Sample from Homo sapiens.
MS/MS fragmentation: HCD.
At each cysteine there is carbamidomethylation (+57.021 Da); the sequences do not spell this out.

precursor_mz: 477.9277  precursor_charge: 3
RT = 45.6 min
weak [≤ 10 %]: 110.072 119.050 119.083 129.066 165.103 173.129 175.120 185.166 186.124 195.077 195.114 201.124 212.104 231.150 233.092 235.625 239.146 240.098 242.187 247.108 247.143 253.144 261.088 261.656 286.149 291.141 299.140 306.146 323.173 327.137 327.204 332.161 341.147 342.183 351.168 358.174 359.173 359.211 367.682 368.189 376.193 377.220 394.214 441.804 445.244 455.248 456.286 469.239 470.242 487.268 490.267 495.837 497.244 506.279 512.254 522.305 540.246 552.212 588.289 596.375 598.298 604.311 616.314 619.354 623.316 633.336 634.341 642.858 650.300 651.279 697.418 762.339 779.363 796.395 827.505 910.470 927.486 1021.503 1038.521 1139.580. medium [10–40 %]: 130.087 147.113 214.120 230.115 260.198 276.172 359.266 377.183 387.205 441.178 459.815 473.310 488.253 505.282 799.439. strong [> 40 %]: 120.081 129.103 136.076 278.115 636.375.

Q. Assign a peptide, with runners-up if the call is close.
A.
- FKTQQYYNVLK, probability 99%

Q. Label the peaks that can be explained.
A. 147.113 [y1], 260.198 [y2], 359.266 [y3], 473.310 [y4], 636.375 [y5], 799.439 [y6], 642.858 [y10(2+)], 276.172 [b2], 377.220 [b3], 505.282 [b4], 253.144 [b4(2+)], 633.336 [b5], 796.395 [b6], 129.103 [y1-H2O], 130.087 [y1-NH3], 242.187 [y2-H2O], 456.286 [y4-NH3], 619.354 [y5-NH3], 910.470 [y7-NH3], 1038.521 [y8-NH3], 1139.580 [y9-NH3], 634.341 [y10-NH3(2+)], 359.211 [b3-H2O], 487.268 [b4-H2O], 488.253 [b4-NH3], 616.314 [b5-NH3], 186.124 [internal NV-CO], 212.104 [internal TQ-H2O], 214.120 [internal NV], 230.115 [internal TQ], 278.115 [internal YN], 299.140 [internal YY-CO], 327.137 [internal YY], 327.204 [internal NVL], 358.174 [internal TQQ], 377.183 [internal YNV], 441.178 [internal YYN], 490.267 [internal YNVL], 540.246 [internal YYNV], 120.081 [immonium F], 136.076 [immonium Y]

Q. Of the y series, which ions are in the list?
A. y1, y2, y3, y4, y5, y6 and y10.

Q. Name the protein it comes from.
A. Medium-chain acyl-CoA ligase ACSF2, mitochondrial (ACSF2, Q96CM8), residues 181 to 191.